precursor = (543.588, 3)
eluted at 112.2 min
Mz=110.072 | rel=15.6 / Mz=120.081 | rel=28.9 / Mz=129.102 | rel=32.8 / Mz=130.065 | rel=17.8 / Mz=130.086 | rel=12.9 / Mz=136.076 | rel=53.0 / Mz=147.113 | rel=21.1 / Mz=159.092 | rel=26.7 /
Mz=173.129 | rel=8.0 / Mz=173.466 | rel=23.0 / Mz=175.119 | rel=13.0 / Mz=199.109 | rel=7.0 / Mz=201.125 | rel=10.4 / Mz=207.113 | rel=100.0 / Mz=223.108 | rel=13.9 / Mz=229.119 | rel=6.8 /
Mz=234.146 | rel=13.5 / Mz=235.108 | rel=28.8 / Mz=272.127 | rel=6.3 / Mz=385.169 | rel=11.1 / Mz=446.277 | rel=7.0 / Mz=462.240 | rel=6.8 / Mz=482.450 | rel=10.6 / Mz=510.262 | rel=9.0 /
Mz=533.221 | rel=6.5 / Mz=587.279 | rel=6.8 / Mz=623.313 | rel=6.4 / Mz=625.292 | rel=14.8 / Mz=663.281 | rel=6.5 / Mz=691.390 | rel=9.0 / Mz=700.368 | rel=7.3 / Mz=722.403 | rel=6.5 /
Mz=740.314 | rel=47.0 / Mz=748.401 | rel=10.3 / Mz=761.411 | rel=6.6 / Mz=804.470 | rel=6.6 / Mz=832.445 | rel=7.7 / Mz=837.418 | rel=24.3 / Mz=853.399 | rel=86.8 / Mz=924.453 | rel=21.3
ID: K[Formyl]DWSDHALWWEK (15%); or [Formyl]-KDWSDHALWWEK (15%)
Neutral mass: 1627.742 Da
Matched peaks for the leading candidate: 110.07 is immonium H, 129.10 is a1, 130.09 is y1-NH3, 147.11 is y1, 159.09 is immonium W, 223.11 is y3-NH3 2+, 272.13 is b2, 462.24 is y3, 761.41 is y5, 832.45 is y6

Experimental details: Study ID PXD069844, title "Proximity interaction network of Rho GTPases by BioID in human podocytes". Taxon: Homo sapiens. Sample conditions: material: immortalized podocytes, streptavidin pulldown; treatment: BioID bait Rac1; genotype: wild type. Digestion was done with trypsin. Recorded on Orbitrap Fusion.